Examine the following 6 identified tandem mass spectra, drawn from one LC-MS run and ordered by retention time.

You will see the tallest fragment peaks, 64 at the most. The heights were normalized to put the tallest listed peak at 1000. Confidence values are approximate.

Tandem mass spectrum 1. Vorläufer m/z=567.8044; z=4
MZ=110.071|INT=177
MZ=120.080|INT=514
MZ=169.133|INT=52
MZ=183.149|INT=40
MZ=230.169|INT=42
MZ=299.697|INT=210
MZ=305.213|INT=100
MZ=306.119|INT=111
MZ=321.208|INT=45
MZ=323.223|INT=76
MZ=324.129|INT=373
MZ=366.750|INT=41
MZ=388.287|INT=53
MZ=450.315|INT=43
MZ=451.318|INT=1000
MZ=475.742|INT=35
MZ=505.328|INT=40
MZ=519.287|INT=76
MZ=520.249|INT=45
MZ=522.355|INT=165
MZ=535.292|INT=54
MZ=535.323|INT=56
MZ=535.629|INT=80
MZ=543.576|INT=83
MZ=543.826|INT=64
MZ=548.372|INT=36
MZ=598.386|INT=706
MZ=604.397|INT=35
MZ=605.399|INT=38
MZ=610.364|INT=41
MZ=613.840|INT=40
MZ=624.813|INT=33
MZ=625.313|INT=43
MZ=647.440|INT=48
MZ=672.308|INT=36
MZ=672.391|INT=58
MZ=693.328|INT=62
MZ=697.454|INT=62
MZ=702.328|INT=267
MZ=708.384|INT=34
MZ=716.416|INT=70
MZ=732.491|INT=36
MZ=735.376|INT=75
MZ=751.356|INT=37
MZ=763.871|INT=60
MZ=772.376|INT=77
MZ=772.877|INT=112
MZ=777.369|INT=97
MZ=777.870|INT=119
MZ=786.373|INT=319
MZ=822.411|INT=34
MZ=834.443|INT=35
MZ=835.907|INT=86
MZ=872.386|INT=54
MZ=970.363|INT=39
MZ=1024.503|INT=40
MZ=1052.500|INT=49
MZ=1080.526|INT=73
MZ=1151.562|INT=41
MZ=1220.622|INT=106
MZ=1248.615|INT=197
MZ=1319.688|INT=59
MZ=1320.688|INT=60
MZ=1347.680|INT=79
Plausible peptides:
#1 EGHPVTSEPSRPEPAVFK(tmtpro), good, 90%
Peaks accounted for: 110.071 = immonium H, 120.080 = immonium F, 299.697 = y(2)^2+, 305.213 = tag ion, 306.119 = b(3)-18, 324.129 = b(3), 451.318 = y(1), 520.249 = b(5), 598.386 = y(2), 693.328 = b(13)-18^2+, 697.454 = y(3), 702.328 = b(13)^2+, 716.416 = y(10)^2+, 777.369 = b(15)-18^2+, 777.870 = b(15)-18^2+ isotope, 786.373 = b(15)^2+, 835.907 = b(16)^2+

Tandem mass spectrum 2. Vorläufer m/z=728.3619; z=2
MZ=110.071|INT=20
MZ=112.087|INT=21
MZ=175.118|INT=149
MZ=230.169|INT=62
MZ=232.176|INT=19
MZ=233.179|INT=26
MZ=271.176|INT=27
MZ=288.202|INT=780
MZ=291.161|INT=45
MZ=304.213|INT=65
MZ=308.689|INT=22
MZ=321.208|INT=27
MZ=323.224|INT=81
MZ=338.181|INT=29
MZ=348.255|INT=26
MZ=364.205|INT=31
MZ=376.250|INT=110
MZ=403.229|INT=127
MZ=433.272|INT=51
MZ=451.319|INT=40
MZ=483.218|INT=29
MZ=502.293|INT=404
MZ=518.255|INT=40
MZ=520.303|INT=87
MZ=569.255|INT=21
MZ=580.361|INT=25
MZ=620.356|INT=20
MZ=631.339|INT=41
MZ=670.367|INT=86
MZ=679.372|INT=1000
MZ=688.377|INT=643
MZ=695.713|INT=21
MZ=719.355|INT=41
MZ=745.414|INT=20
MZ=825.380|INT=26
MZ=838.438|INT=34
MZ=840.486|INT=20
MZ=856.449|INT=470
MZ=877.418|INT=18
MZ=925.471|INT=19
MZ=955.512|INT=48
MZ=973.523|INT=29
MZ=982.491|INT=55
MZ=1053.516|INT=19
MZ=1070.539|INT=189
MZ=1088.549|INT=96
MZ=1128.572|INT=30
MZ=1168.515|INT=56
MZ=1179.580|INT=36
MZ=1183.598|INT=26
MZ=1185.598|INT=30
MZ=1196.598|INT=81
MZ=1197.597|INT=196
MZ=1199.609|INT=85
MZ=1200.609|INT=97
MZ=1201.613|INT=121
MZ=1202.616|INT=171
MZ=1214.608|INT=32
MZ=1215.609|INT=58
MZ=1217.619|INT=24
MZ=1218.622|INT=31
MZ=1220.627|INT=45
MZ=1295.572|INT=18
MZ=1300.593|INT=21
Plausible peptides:
#1 (tmtpro)-AGS(ph)PQLDDIR, firm, 99%
Peaks accounted for: 112.087 = immonium R-17, 175.118 = y(1), 271.176 = y(2)-17, 288.202 = y(2), 348.255 = a(1), 376.250 = b(1), 403.229 = y(3), 433.272 = b(2), 502.293 = b(3)-98, 518.255 = y(4), 569.255 = internal-PQLDD, 631.339 = y(5), 679.372 = prec-98^2+, 719.355 = prec-18^2+, 825.380 = b(5), 838.438 = y(7)-18, 840.486 = b(6)-98, 856.449 = y(7), 925.471 = y(8)-98, 955.512 = b(7)-98, 982.491 = y(9)-98, 1070.539 = b(8)-98, 1168.515 = b(8)

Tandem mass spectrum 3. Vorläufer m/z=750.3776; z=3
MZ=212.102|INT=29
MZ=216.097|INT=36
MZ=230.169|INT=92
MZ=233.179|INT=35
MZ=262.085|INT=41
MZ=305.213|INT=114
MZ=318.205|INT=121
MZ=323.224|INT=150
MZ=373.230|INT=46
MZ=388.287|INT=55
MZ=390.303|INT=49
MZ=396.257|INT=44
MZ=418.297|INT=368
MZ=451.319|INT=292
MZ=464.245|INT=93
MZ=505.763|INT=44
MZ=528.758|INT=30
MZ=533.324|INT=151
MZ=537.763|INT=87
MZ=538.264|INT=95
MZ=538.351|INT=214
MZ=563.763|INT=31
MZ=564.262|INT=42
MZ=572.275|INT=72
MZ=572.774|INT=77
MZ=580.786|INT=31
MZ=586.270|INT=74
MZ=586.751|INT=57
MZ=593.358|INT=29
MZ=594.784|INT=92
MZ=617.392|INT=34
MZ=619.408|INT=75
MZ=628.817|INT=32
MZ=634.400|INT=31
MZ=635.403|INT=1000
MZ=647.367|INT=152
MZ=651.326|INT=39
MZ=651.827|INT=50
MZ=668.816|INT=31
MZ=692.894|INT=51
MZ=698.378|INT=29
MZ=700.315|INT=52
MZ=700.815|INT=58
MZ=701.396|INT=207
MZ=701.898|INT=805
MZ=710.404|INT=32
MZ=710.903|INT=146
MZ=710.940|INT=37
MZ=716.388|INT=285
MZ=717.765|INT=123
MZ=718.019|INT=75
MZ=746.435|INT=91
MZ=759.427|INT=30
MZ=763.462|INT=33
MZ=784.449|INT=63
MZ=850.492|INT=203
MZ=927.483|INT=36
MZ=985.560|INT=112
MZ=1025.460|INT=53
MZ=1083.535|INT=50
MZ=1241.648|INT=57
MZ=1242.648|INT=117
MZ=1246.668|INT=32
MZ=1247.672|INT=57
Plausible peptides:
#1 (tmtpro)-LDNS(ph)PNM(ox)NISQPSK(tmtpro), firm, 98%
Peaks accounted for: 212.102 = internal-PN, 216.097 = internal-SQ, 262.085 = internal-NM(ox), 305.213 = tag ion, 318.205 = y(3)^2+, 373.230 = y(4)-18^2+, 390.303 = a(1), 418.297 = b(1), 451.319 = y(1), 533.324 = b(2), 538.351 = y(2), 617.392 = y(3)-18, 635.403 = y(3), 647.367 = b(3), 716.388 = b(4)-98, 746.435 = y(4)-17, 763.462 = y(4), 850.492 = y(5), 927.483 = b(6)-98, 1025.460 = b(6)

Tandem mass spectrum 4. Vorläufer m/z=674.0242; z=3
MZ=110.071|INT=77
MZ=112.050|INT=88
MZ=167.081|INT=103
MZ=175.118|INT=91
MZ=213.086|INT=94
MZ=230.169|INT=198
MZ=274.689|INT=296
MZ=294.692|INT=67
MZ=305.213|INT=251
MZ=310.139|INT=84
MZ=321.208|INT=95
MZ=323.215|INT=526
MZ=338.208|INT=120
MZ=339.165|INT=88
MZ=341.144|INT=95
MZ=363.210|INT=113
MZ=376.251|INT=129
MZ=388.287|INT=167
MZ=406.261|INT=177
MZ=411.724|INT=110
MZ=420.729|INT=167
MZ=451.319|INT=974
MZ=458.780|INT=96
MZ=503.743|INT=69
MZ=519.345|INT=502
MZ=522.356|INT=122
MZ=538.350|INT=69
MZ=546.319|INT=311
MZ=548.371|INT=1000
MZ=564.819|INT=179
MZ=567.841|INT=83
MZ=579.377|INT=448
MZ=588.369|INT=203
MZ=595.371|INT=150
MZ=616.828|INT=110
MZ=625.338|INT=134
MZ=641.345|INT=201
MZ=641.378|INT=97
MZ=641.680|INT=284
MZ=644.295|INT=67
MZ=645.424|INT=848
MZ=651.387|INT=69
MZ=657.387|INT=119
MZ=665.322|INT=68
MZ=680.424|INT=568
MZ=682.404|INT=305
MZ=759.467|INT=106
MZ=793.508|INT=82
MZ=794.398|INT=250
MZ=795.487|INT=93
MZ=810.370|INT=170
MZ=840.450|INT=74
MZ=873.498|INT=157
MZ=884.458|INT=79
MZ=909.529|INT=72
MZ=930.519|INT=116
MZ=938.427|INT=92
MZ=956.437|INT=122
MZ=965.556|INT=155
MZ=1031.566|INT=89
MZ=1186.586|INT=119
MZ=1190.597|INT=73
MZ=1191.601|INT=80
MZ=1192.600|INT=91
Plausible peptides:
#1 (tmtpro)-AS(ph)TPSQVN(deam)GITGAK(tmtpro), good, 90%
Peaks accounted for: 305.213 = tag ion, 376.251 = b(1), 451.319 = y(1), 522.356 = y(2), 546.319 = b(3)-98, 579.377 = y(3), 644.295 = b(3), 680.424 = y(4), 793.508 = y(5), 810.370 = b(5)-18, 938.427 = b(6)-18, 956.437 = b(6), 965.556 = y(7)

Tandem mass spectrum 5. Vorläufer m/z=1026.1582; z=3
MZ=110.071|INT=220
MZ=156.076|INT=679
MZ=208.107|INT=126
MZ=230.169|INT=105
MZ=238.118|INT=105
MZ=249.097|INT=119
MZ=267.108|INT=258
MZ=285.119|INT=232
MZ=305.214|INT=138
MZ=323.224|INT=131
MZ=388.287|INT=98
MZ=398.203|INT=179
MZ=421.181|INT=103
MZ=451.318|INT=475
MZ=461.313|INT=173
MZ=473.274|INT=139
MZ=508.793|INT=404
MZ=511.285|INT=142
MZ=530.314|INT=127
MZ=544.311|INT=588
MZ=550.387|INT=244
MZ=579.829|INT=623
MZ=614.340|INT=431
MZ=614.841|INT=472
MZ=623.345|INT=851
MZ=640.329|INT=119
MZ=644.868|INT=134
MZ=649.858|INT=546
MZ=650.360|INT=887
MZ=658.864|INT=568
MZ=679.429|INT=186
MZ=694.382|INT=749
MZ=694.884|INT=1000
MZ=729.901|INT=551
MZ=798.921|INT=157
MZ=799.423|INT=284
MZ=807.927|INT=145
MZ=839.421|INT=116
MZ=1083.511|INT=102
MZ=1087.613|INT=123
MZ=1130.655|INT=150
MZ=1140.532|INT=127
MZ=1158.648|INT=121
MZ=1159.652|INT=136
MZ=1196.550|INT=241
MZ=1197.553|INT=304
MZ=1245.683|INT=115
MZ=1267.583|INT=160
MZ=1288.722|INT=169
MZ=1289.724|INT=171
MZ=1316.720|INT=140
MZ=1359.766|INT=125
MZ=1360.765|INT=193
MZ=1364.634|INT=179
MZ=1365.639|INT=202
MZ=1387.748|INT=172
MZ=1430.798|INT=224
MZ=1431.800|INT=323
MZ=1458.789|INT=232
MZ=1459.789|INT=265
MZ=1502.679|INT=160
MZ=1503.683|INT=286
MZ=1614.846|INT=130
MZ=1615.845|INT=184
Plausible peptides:
#1 (tmtpro)-RPAASSAAAASAAASS(ph)PAGGGGEAQELLEH, good, 90%
#2 (tmtpro)-RPAASSAAAASAAAS(ph)SPAGGGGEAQELLEH, speculative, 10%
Peaks accounted for for the first candidate: 110.071 = immonium H, 156.076 = y(1), 267.108 = y(2)-18, 285.119 = y(2), 305.214 = tag ion, 398.203 = y(3), 461.313 = b(1), 473.274 = b(7)^2+, 508.793 = b(8)^2+, 511.285 = y(4), 544.311 = b(9)^2+, 579.829 = b(10)^2+, 614.340 = b(11)-18^2+, 614.841 = b(11)-18^2+ isotope, 623.345 = b(11)^2+, 640.329 = y(5), 649.858 = b(12)-18^2+, 658.864 = b(12)^2+, 694.382 = b(13)^2+, 694.884 = b(13)^2+ isotope, 729.901 = b(14)^2+, 807.927 = b(16)-98^2+, 839.421 = y(7), 1087.613 = b(9), 1130.655 = a(10), 1158.648 = b(10), 1159.652 = b(10) isotope, 1196.550 = y(12), 1197.553 = y(12) isotope, 1245.683 = b(11), 1267.583 = y(13), 1288.722 = a(12), 1289.724 = a(12) isotope, 1316.720 = b(12), 1359.766 = a(13), 1360.765 = a(13) isotope, 1364.634 = y(14), 1365.639 = y(14) isotope, 1387.748 = b(13), 1430.798 = a(14), 1431.800 = a(14) isotope, 1458.789 = b(14), 1459.789 = b(14) isotope, 1614.846 = b(16)-98, 1615.845 = b(16)-98 isotope

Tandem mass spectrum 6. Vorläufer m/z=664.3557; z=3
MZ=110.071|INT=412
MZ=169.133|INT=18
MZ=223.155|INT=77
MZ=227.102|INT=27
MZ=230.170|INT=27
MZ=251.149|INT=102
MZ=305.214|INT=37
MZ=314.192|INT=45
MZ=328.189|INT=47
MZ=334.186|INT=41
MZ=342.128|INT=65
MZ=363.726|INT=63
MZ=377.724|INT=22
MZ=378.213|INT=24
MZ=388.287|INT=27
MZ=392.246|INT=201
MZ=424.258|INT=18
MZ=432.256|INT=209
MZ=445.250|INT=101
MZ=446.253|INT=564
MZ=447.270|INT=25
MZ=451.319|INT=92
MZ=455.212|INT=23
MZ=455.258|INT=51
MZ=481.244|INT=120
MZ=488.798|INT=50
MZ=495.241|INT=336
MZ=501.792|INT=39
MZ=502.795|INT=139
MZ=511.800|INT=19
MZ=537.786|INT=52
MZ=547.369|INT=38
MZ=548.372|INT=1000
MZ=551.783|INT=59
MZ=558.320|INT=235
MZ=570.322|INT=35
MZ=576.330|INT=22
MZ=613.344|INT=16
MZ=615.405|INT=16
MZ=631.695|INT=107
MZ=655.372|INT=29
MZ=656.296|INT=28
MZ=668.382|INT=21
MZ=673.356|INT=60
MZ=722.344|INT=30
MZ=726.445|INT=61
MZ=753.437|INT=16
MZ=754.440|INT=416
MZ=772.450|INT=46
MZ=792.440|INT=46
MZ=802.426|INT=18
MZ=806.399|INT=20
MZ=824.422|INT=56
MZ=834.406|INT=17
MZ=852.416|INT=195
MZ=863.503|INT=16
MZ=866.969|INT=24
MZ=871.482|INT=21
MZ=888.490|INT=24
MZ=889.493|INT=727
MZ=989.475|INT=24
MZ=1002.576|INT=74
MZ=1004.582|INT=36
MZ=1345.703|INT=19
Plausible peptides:
#1 (tmtpro)-SPS(ph)PVHLPEDPK(tmtpro), good, 95%
Peaks accounted for: 110.071 = immonium H, 223.155 = internal-HL-28, 227.102 = internal-PE, 251.149 = internal-HL, 305.214 = tag ion, 334.186 = internal-PVH, 342.128 = internal-PED, 392.246 = b(1), 445.250 = y(5)^2+, 446.253 = b(6)-98^2+, 447.270 = internal-PVHL, 451.319 = y(1), 455.212 = internal-LPED, 495.241 = b(6)^2+, 501.792 = y(6)^2+, 502.795 = b(7)-98^2+, 548.372 = y(2), 551.783 = b(7)^2+, 558.320 = b(3)-98, 570.322 = y(7)^2+, 631.695 = prec-98^3+, 655.372 = b(4)-98, 656.296 = b(3), 668.382 = y(9)^2+, 673.356 = b(10)-98^2+, 722.344 = b(10)^2+, 754.440 = b(5)-98, 792.440 = y(4), 824.422 = a(5), 834.406 = b(5)-18, 852.416 = b(5), 871.482 = y(5)-18, 889.493 = y(5), 989.475 = b(6), 1002.576 = y(6), 1004.582 = b(7)-98, 1345.703 = b(10)-98

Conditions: Phosphoproteomics runs (pSer/pThr/pTyr) of TMT-labelled multiplexed samples, acquired in several TMT batches, each fractionated before LC-MS. Sample details: fraction: 1. Proteins were digested with trypsin. The data were collected using HCD fragmentation.